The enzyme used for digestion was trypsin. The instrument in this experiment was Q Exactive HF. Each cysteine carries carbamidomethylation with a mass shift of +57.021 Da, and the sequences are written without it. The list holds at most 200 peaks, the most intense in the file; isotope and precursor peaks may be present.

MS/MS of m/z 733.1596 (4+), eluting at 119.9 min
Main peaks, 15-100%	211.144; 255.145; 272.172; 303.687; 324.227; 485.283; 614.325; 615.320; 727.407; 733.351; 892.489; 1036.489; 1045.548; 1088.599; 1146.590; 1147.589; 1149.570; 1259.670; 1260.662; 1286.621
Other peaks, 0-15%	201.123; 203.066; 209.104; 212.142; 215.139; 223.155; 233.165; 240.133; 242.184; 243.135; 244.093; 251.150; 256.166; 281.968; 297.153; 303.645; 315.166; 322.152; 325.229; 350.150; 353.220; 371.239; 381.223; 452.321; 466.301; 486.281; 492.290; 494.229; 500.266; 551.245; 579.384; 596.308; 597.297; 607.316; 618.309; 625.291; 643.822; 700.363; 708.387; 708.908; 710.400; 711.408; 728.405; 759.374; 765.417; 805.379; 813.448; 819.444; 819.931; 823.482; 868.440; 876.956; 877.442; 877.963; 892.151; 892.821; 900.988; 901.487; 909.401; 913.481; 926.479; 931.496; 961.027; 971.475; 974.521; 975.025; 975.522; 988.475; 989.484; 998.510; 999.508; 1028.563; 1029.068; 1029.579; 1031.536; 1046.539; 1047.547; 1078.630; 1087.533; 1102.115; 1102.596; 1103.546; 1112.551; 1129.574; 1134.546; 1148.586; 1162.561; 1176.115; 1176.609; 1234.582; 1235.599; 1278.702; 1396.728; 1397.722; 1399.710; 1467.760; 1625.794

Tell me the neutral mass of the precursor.
2928.609 Da, obtained as 4 × (m/z − 1.00728).

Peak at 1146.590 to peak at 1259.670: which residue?
The step is 113.080; leucine or isoleucine (L/I) has residue mass 113.084 and matches it.

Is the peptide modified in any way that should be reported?
Yes. Modification entry: deamidation on N12.

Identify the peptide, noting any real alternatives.
AALPLIKEELVN[+0.9840]GIAHITGGGFIENVPR, probability 95%

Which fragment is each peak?
614.33 y5; 1146.59 y11; 485.28 y4; 272.17 y2; 211.14 internal LP; 1147.59 y11 isotope; 727.41 y6; 1259.67 y12; 1045.55 y10; 892.49 y25+++ isotope; 255.15 y2-NH3; 324.23 internal LPL; 1260.66 y12 isotope; 371.24 y3; 974.52 y19-NH3++; 876.96 y17++; 1029.07 b21++ isotope; 728.41 y6 isotope; 596.31 y5-H2O; 892.15 y25+++; 975.03 y19-NH3++ isotope; 466.30 b5; 256.17 b3; 1176.61 y22++ isotope; 1148.59 y11 2nd isotope; 1028.56 b21++; 353.22 b4; 926.48 y18++; 215.14 internal IT; 579.38 b6; 892.82 y25+++ 2nd isotope; 1176.12 y22++; 1396.73 y13; 243.14 internal EL; 1078.63 b10; 597.30 y5-NH3; 1467.76 y14; 819.44 y16++; 1397.72 y13 isotope; 209.10 internal AH; 931.50 y8; 913.48 y8-H2O; 1129.57 y11-NH3; 971.48 y9-NH3; 1102.12 b22++; 1103.55 y21-NH3++; 452.32 internal PLIK; 975.52 y19-NH3++ 2nd isotope; 242.18 internal IK; 244.09 internal EN; 868.44 y17-NH3++; 223.16 internal HI-CO; 325.23 internal LPL isotope; 500.27 internal IKEE; 251.15 internal HI